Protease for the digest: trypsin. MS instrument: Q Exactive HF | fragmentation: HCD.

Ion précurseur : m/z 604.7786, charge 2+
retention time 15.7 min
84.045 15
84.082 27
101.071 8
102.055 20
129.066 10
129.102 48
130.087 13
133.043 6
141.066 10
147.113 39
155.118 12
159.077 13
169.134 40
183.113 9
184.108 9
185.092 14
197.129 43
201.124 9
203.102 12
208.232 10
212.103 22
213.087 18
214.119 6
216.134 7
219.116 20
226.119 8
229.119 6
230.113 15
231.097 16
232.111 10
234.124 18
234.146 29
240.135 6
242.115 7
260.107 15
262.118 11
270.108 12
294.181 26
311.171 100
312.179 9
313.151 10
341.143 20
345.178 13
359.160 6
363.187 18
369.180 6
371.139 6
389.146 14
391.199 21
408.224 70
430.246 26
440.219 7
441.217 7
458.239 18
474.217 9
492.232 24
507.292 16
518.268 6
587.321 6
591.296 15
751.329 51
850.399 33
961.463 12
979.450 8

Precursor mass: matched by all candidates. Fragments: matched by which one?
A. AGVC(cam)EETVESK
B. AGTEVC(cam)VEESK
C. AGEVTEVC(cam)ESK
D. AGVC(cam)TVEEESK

Option B. Matches among the b and y ions: 4 for A, 11 for B, 5 for C and 5 for D.

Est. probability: 99%
Ion assignments:
immonium E-H2O 84.045
immonium K-NH3 84.082
a(2) 101.071
immonium E 102.055
b(2) 129.066
y(1)-H2O 129.102
y(1)-NH3 130.087
immonium C(cam) 133.043
y(1) 147.113
b(3)-H2O 212.103
y(2)-H2O 216.134
b(3) 230.113
y(2) 234.146
b(4)-H2O 341.143
y(3)-H2O 345.178
b(4) 359.160
y(3) 363.187
EVC(cam)-H2O internal 371.139
EVC(cam) internal 389.146
b(5)-H2O 440.219
y(4)-H2O 474.217
y(4) 492.232
y(5) 591.296
y(6) 751.329
y(7) 850.399
y(8) 979.450